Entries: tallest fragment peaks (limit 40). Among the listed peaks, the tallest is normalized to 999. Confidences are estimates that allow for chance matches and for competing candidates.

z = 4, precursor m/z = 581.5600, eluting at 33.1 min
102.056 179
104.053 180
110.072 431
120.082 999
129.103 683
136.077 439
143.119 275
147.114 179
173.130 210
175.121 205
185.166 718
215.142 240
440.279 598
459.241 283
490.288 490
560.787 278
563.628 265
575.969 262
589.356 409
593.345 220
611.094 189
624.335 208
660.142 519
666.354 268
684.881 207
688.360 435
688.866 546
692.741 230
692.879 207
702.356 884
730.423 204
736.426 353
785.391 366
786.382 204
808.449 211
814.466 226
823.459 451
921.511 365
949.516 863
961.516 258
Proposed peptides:
- TPKLDELEHGPWPSFVTEIK, 90%
Mods: none | Calculated mass: 2322.1896 Da | Bonds covered: 7 of 19 | Species: Acididesulfobacillus acetoxydans | Residues the ladder does not order: T1-G10, P11-W12, T17-I19
Ions assigned: {"y1": 147.114, "y4": 490.288, "y5": 589.356, "y6": 736.426, "y7": 823.459, "b10^2+": 560.787, "b12^2+": 702.356, "y1-H2O": 129.103, "b6-H2O": 666.354, "b14-H2O^2+": 785.391, "imm E": 102.056, "imm H": 110.072, "imm F": 120.082}

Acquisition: Material from Acididesulfobacillus acetoxydans was analysed. Acididesulfobacillus acetoxydans, an acidophilic sulfate reducer, was grown with nitrate or sulfate as electron acceptor to find enzymes of dissimilatory nitrate reduction to ammonium. Comparative proteomics of four biological replicates per condition was performed. Sample details: strain: DSM 29876; material: cells; medium: anoxic basal medium with glycerol and yeast extract; time: mid-exponential phase; treatment: nitrate as electron acceptor (20 mM nitrate). The proteins underwent trypsin digestion. MS instrument: Orbitrap Exploris 480 | fragmentation: HCD.